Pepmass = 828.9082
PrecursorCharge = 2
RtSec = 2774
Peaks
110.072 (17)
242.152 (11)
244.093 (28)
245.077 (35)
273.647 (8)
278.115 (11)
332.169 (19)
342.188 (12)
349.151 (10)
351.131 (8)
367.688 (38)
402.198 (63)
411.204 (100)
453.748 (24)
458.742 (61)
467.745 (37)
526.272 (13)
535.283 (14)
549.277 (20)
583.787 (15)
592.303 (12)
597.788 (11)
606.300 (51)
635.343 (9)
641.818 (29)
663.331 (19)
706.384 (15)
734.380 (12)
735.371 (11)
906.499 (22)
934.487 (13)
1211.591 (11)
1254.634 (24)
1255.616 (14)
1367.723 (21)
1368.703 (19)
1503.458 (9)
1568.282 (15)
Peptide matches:
* RANPSHASLYNALQD: almost certain, 99%
Theoretical neutral mass: 1655.8016 Da
Mass error: +0.2 ppm
Share of listed intensity explained: 67%
Cleavages seen: 9 of 14
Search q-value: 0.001
Precursor neutral mass: 1655.802 Da
Specificity: one end was not made by the enzyme
Residues the ladder does not order: R1-N3, P4-S5, L13-D15
Marked peaks:
342.188: b3
526.272: b5
663.331: b6
367.688: b7²⁺
411.204: b8²⁺
934.487: b9
467.745: b9²⁺
549.277: b10²⁺
1211.591: b11
606.300: b11²⁺
641.818: b12²⁺
244.093: y2-H2O
245.077: y2-NH3
402.198: b8-H2O²⁺
458.742: b9-H2O²⁺
597.788: b11-NH3²⁺
278.115: int. YN
349.151: int. YNA
110.072: imm. H

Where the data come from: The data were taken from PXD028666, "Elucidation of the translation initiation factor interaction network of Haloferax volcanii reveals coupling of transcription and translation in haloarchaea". Source organism: Haloferax volcanii. Recorded for this sample: material: cytoplasmic extract, nickel affinity eluate; extract: His6-tag co-affinity isolation, tryptic digest. Proteins were proteolysed with trypsin. Acquisition details: instrument LTQ Orbitrap Velos, fragmentation HCD.